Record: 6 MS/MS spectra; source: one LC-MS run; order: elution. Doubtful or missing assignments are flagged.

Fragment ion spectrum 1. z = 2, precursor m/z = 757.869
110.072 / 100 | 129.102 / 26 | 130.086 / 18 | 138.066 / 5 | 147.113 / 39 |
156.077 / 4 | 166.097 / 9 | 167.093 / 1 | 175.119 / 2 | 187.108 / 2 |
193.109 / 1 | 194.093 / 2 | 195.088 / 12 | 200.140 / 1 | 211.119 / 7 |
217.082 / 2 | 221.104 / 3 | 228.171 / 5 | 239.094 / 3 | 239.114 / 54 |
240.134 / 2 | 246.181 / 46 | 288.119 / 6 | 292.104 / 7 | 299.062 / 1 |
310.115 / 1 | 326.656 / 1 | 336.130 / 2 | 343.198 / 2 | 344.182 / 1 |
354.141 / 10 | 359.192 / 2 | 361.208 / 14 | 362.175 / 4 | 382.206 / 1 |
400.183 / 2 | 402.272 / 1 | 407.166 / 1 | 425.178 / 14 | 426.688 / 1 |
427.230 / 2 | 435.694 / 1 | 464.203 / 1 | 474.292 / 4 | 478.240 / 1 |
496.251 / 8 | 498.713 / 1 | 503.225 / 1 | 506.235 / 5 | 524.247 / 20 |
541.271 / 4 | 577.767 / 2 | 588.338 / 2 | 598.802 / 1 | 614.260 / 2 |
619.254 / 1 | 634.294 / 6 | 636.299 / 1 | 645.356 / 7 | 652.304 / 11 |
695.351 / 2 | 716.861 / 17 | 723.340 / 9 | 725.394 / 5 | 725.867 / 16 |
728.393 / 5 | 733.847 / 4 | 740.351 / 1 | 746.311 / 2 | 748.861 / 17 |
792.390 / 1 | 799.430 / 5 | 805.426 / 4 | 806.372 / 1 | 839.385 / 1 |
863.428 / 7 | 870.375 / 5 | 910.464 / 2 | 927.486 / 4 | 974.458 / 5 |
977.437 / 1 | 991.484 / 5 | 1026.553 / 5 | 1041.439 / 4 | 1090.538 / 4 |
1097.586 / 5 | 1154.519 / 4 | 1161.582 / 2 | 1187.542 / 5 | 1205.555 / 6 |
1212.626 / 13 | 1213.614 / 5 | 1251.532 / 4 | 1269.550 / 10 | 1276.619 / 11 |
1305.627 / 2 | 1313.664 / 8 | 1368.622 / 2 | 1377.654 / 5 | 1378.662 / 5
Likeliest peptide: HTDAVQAM[+15.9949]GNLDVK, 99%
Mods: oxidation on M8
Molecular formula: C62H103N19O23S
Intensity explained: 80%
Backbone bonds with an ion: 12 of 13
Peptide ends: one end was not made by the enzyme
Order not fixed by the main ion series: H1-T2
Fragment annotation:
- y1, 147.113
- y2, 246.181
- y3, 361.208
- y4, 474.292
- y5, 588.338
- y6, 645.356
- y7, 792.390
- y8, 863.428
- y9, 991.484
- y9++, 496.251
- y11, 1161.582
- y12, 1276.619
- b2, 239.114
- b3, 354.141
- b4, 425.178
- b5, 524.247
- b6, 652.304
- b7, 723.340
- b7++, 362.175
- b8, 870.375
- b8++, 435.694
- b9++, 464.203
- b10, 1041.439
- b11, 1154.519
- b11++, 577.767
- b12, 1269.550
- b13, 1368.622
- y1-H2O, 129.102
- y1-NH3, 130.086
- y2-H2O, 228.171
- y3-H2O, 343.198
- y3-NH3, 344.182
- y7-CH4SO, 728.393
- y8-CH4SO, 799.430
- y9-CH4SO, 927.486
- y9-NH3, 974.458
- y10-CH4SO, 1026.553
- y12-CH4SO, 1212.626
- y13-CH4SO, 1313.664
- b2-H2O, 221.104
- b3-H2O, 336.130
- b4-H2O, 407.166
- b5-H2O, 506.235
- b6-H2O, 634.294
- b8-H2O++, 426.688
- b10-CH4SO, 977.437
- b12-CH4SO, 1205.555
- b12-H2O, 1251.532
- a2, 211.119
- a7, 695.351
- precursor-CH4SO++, 725.867
- precursor-H2O++, 748.861
- int. TD, 217.082
- int. TDA, 288.119
- int. GNLD, 400.183
- H immonium, 110.072

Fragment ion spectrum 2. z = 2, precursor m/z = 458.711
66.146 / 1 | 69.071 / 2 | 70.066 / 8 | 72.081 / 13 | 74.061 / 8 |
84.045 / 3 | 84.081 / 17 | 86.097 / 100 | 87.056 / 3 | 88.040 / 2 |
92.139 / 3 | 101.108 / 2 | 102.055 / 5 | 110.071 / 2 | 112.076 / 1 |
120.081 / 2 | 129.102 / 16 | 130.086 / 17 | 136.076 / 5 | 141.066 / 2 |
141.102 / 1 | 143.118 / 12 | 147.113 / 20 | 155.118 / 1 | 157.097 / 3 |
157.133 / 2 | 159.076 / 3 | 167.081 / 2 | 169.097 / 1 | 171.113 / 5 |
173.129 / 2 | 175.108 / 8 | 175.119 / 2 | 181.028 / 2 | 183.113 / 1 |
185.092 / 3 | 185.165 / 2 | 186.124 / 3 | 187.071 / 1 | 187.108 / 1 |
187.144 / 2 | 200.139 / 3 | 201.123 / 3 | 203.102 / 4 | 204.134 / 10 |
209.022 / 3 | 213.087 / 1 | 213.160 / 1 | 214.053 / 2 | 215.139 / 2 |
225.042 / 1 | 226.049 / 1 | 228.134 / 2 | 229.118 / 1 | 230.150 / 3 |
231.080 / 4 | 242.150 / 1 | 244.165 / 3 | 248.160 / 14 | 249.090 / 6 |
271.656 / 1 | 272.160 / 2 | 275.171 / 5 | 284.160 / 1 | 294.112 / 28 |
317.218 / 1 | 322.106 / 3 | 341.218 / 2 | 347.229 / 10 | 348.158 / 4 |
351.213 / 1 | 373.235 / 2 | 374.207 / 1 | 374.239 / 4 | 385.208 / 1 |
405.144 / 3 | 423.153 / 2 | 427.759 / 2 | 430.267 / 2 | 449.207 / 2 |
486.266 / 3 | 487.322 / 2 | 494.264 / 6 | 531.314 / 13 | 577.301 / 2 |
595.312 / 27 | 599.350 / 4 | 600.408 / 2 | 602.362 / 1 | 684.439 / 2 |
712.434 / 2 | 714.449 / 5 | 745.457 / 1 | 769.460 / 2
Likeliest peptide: C[+47.9847]GITM[+15.9949]VTK, 85%
Mods: trioxidation on C1 and oxidation on M5
Molecular formula: C35H65N9O15S2
Intensity explained: 70%
Backbone bonds with an ion: 6 of 7
Order not fixed by the main ion series: C1-G2
Fragment annotation:
- y1, 147.113
- y2, 248.160
- y3, 347.229
- y4, 494.264
- y5, 595.312
- b2, 209.022
- b3, 322.106
- b4, 423.153
- y1-H2O, 129.102
- y1-NH3, 130.086
- y2-H2O, 230.150
- y4-CH4SO, 430.267
- y5-CH4SO, 531.314
- y5-H2O, 577.301
- y7-H2O++, 374.207
- b4-H2O, 405.144
- a2, 181.028
- a3, 294.112
- int. GI-CO, 143.118
- int. GI, 171.113
- int. VT-CO, 173.129
- int. VT-H2O, 183.113
- int. IT-CO, 187.144
- int. VT, 201.123
- int. IT, 215.139
- int. TM[+15.9949]-H2O, 231.080
- int. TM[+15.9949], 249.090
- int. GIT, 272.160
- int. TM[+15.9949]V, 348.158
- int. TM[+15.9949]VT, 449.207
- V immonium, 72.081
- T immonium, 74.061
- K-NH3 immonium, 84.081
- L/I immonium, 86.097
- K immonium, 101.108

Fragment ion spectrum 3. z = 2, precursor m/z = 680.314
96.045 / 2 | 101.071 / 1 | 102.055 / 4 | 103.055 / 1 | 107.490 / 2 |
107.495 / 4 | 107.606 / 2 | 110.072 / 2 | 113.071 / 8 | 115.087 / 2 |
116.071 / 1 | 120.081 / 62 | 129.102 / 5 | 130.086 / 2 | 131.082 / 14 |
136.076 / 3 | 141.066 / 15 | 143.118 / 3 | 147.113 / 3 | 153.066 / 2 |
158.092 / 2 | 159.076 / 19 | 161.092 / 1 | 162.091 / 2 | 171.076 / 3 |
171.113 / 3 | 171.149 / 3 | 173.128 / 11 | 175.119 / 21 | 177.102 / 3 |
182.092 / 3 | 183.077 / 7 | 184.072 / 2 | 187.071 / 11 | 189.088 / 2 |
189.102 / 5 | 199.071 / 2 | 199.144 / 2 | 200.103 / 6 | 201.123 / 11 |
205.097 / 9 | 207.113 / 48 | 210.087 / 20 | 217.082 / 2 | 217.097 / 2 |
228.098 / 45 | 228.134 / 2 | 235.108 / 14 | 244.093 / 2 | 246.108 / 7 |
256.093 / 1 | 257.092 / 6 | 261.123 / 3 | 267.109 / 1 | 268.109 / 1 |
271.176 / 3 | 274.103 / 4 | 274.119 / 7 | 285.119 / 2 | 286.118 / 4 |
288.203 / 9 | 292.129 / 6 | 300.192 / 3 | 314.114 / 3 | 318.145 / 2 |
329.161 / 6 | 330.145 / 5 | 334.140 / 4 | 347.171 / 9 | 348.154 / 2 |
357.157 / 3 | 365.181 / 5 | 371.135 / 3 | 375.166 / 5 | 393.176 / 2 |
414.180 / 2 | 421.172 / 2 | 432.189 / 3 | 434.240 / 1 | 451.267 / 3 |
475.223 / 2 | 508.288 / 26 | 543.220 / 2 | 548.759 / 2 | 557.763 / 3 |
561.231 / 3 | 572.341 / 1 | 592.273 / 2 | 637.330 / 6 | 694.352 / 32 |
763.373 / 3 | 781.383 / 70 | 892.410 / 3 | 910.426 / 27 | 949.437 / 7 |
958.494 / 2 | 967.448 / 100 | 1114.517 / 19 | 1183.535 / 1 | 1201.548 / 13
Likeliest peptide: GTSFGESGEGYLR, 99%
Mods: none
Molecular formula: C58H86N16O22
Intensity explained: 79%
Backbone bonds with an ion: 11 of 12
Peptide ends: one end was not made by the enzyme
Order not fixed by the main ion series: G1-T2
Fragment annotation:
- y1, 175.119
- y2, 288.203
- y3, 451.267
- y4, 508.288
- y5, 637.330
- y6, 694.352
- y7, 781.383
- y8, 910.426
- y9, 967.448
- y10, 1114.517
- y10++, 557.763
- y11, 1201.548
- b2, 159.076
- b3, 246.108
- b4, 393.176
- y1-NH3, 158.092
- y2-NH3, 271.176
- y3-NH3, 434.240
- y7-H2O, 763.373
- y8-H2O, 892.410
- y9-H2O, 949.437
- y9-H2O++, 475.223
- y10-H2O++, 548.759
- y11-H2O, 1183.535
- y11-H2O++, 592.273
- b2-H2O, 141.066
- b3-H2O, 228.098
- b4-H2O, 375.166
- b5-H2O, 432.189
- b6-H2O, 561.231
- a2, 131.082
- a4, 365.181
- int. TS-CO, 161.092
- int. TS-H2O, 171.076
- int. FG-CO, 177.102
- int. GE, 187.071
- int. TS, 189.088
- int. ES-H2O, 199.071
- int. FG, 205.097
- int. SF-CO, 207.113
- int. ES, 217.082
- int. SF-H2O, 217.097
- int. SF, 235.108
- int. GEG, 244.093
- int. GES-H2O, 256.093
- int. GES, 274.103
- int. SFG-H2O, 274.119
- int. SFG, 292.129
- int. FGE, 334.140
- int. SFGE, 421.172
- E immonium, 102.055
- F immonium, 120.081
- Y immonium, 136.076

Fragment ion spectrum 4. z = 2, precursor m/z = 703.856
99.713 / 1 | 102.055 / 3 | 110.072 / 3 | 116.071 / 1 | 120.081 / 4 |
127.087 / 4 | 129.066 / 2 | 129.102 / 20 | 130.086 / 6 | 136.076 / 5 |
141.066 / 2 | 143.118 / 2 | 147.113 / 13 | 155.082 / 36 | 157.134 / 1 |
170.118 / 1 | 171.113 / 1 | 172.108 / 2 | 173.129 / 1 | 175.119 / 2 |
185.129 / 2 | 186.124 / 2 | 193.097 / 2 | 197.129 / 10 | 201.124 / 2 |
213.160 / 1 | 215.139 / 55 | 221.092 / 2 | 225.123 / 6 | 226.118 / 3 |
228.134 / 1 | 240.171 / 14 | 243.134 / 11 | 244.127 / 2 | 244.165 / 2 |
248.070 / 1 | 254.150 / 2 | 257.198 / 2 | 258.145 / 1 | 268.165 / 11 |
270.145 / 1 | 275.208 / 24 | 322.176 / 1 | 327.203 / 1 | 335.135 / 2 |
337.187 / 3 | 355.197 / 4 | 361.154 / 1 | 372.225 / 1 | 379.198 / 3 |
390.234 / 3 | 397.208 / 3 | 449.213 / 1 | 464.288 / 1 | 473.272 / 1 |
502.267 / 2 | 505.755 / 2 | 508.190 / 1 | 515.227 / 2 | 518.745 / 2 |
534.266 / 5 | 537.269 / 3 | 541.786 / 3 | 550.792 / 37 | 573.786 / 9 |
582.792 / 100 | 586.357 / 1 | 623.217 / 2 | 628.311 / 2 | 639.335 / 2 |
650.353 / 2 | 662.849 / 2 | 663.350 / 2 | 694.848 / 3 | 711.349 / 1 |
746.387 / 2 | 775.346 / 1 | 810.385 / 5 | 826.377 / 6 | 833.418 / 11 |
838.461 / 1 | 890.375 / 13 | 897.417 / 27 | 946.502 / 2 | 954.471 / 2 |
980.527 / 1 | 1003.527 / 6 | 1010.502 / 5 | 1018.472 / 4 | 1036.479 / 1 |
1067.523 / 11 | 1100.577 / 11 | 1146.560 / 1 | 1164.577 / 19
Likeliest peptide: ELPGIAC[+57.0215]LM[+31.9898]DKK, 90%
Mods: carbamidomethylation on C7 and dioxidation on M9
Molecular formula: C59H103N15O20S2
Intensity explained: 66%
Backbone bonds with an ion: 9 of 11
Order not fixed by the main ion series: C7-M9
Fragment annotation:
- y1, 147.113
- y2, 275.208
- y3, 390.234
- y6, 826.377
- y7, 897.417
- y7++, 449.213
- y8, 1010.502
- y8++, 505.755
- y9, 1067.523
- y9++, 534.266
- y10, 1164.577
- y10++, 582.792
- y11++, 639.335
- b2, 243.134
- b4, 397.208
- y1-H2O, 129.102
- y1-NH3, 130.086
- y2-H2O, 257.198
- y3-H2O, 372.225
- y10-H2O, 1146.560
- y10-H2O++, 573.786
- b2-H2O, 225.123
- b3-H2O, 322.176
- b4-H2O, 379.198
- a1, 102.055
- a2, 215.139
- precursor-H2O++, 694.848
- int. PG-CO, 127.087
- int. GI-CO, 143.118
- int. PG, 155.082
- int. IA-CO, 157.134
- int. GI, 171.113
- int. IA, 185.129
- int. DK, 244.127
- int. LPG, 268.165
- int. AC[+57.0215]LM[+31.9898], 508.190

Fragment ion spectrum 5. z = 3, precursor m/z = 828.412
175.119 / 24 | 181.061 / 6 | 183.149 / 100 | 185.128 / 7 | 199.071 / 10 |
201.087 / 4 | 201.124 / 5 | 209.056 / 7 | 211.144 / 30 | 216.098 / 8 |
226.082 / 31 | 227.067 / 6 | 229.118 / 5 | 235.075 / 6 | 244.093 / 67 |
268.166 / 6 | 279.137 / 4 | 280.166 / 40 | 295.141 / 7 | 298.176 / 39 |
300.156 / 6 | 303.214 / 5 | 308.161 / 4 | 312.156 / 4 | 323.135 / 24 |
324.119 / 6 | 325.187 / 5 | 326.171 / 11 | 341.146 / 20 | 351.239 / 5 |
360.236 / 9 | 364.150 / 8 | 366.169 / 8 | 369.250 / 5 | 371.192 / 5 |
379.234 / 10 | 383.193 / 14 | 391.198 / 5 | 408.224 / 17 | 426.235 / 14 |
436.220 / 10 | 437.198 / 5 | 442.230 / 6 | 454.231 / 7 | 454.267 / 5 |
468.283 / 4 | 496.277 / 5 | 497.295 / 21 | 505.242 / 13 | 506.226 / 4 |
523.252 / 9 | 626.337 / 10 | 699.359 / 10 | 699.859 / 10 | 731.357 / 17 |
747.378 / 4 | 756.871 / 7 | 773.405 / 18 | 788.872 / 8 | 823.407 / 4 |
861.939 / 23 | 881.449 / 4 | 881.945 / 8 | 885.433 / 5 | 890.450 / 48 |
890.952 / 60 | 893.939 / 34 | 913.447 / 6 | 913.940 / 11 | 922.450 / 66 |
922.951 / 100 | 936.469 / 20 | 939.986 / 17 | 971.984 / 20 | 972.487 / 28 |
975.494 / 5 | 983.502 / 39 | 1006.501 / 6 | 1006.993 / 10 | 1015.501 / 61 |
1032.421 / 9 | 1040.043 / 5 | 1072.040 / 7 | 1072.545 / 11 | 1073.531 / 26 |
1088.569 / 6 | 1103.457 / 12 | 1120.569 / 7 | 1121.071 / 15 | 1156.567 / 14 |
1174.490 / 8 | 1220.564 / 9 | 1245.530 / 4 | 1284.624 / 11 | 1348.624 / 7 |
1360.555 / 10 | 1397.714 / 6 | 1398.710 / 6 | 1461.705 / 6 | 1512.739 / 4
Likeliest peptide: ENPISVGPLDLQM[+15.9949]HYFEHK[+57.0215]R, 45%; ENPISVGPLDLQM[+15.9949]HYFEH[+57.0215]KR, 30%
Same sequence; the site is what is uncertain.
Fragment annotation, taking the likeliest candidate:
- y1, 175.119
- y2, 360.236
- y3, 497.295
- y4, 626.337
- y5, 773.405
- y6, 936.469
- y7, 1073.531
- y8, 1220.564
- y9, 1348.624
- y10, 1461.705
- y10++, 731.357
- y11++, 788.872
- y13++, 893.939
- y14++, 922.450
- y15++, 971.984
- y16++, 1015.501
- y17++, 1072.040
- y18++, 1120.569
- y18+++, 747.378
- b2, 244.093
- b3, 341.146
- b4, 454.231
- y8-CH4SO, 1156.567
- y9-CH4SO, 1284.624
- y10-CH4SO, 1397.714
- y10-CH4SO++, 699.359
- y11-CH4SO, 1512.739
- y11-CH4SO++, 756.871
- y13-CH4SO++, 861.939
- y13-NH3++, 885.433
- y14-CH4SO++, 890.450
- y14-H2O++, 913.447
- y14-NH3++, 913.940
- y15-CH4SO++, 939.986
- y16-CH4SO++, 983.502
- y16-H2O++, 1006.501
- y16-NH3++, 1006.993
- y17-CH4SO++, 1040.043
- y18-CH4SO++, 1088.569
- b2-H2O, 226.082
- b2-NH3, 227.067
- b3-H2O, 323.135
- b3-NH3, 324.119
- b4-H2O, 436.220
- b4-NH3, 437.198
- b5-H2O, 523.252
- a2, 216.098
- a4, 426.235
- int. PI-CO, 183.149
- int. IS, 201.124
- int. PI, 211.144
- int. LD, 229.118
- int. GPL, 268.166
- int. PIS-H2O, 280.166
- int. PIS, 298.176
- int. NPI, 325.187
- int. PLD, 326.171
- int. GPLD, 383.193
- int. PISVG, 454.267
- y10-CH4SO++ isotope, 699.859
- y14-CH4SO++ isotope, 890.952
- y14++ isotope, 922.951
- y15++ isotope, 972.487
- y17++ isotope, 1072.545
- y18++ isotope, 1121.071
- y10-CH4SO isotope, 1398.710

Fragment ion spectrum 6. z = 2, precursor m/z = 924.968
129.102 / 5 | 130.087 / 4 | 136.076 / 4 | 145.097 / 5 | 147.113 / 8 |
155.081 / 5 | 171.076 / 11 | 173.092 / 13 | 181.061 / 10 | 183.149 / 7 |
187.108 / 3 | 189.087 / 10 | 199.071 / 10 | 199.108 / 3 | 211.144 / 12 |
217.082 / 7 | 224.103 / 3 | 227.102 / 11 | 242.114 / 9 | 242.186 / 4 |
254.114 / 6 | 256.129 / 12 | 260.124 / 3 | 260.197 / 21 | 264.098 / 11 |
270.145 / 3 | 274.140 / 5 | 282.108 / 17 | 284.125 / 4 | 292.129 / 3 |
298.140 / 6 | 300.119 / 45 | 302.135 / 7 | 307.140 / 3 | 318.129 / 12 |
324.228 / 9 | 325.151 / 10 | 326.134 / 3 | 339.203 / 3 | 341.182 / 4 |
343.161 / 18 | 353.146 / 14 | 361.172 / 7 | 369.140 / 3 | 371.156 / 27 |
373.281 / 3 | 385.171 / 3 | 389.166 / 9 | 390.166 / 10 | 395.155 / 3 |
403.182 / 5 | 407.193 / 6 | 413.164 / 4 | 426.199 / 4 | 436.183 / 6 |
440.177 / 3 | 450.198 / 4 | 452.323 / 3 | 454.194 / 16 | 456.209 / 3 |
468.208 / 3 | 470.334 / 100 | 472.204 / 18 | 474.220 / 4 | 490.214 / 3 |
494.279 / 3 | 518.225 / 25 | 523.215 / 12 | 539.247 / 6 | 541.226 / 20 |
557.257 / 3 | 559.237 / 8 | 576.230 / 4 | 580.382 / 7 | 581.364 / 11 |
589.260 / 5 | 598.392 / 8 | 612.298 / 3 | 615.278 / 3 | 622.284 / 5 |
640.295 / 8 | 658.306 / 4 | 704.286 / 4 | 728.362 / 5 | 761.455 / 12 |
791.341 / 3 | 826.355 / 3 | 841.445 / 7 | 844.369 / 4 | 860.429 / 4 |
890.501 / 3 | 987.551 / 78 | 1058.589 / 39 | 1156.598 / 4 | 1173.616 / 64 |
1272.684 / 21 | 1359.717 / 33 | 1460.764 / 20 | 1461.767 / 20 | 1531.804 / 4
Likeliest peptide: ESTATSVDAPEYQPILK, 99%
Mods: none
Molecular formula: C81H129N19O30
Intensity explained: 76%
Backbone bonds with an ion: 15 of 16
Peptide ends: one end was not made by the enzyme
Order not fixed by the main ion series: E1-S2
Fragment annotation:
- y1, 147.113
- y2, 260.197
- y3, 373.281
- y4, 470.334
- y5, 598.392
- y6, 761.455
- y7, 890.501
- y8, 987.551
- y8++, 494.279
- y9, 1058.589
- y10, 1173.616
- y11, 1272.684
- y12, 1359.717
- y13, 1460.764
- y14, 1531.804
- b2, 217.082
- b3, 318.129
- b4, 389.166
- b5, 490.214
- b8, 791.341
- y1-H2O, 129.102
- y1-NH3, 130.087
- y2-H2O, 242.186
- y4-H2O, 452.323
- y5-NH3, 581.364
- y10-NH3, 1156.598
- b2-H2O, 199.071
- b3-H2O, 300.119
- b4-H2O, 371.156
- b5-H2O, 472.204
- b6-H2O, 559.237
- b7-H2O, 658.306
- b9-H2O, 844.369
- a2, 189.087
- a4, 361.172
- int. TA-CO, 145.097
- int. TA-H2O, 155.081
- int. TA, 173.092
- int. PI-CO, 183.149
- int. SV, 187.108
- int. PE-CO, 199.108
- int. PI, 211.144
- int. PE, 227.102
- int. STA-H2O, 242.114
- int. TAT-H2O, 256.129
- int. STA, 260.124
- int. TAT, 274.140
- int. DAP, 284.125
- int. YQ, 292.129
- int. APE, 298.140
- int. SVD, 302.135
- int. PIL, 324.228
- int. QPI, 339.203
- int. PEY, 390.166
- int. TSVD, 403.182
- int. DAPE, 413.164
- int. PEYQ, 518.225
- int. PEYQP, 615.278
- int. PEYQPI, 728.362
- Y immonium, 136.076
- y13 isotope, 1461.767

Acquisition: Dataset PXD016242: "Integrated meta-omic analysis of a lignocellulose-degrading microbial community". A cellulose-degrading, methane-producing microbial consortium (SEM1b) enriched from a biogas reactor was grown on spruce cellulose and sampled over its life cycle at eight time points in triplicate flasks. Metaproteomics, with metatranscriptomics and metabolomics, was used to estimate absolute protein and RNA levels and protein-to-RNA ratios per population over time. Sample details: organism: SEM1b microbial consortium (Ruminiclostridium thermocellum, Coprothermobacter proteolyticus, Methanothermobacter thermautotrophicus and others); material: cells from culture; medium: spruce cellulose medium; time: 38 h. The proteins underwent trypsin digestion. How were the spectra acquired? On Q Exactive, using HCD.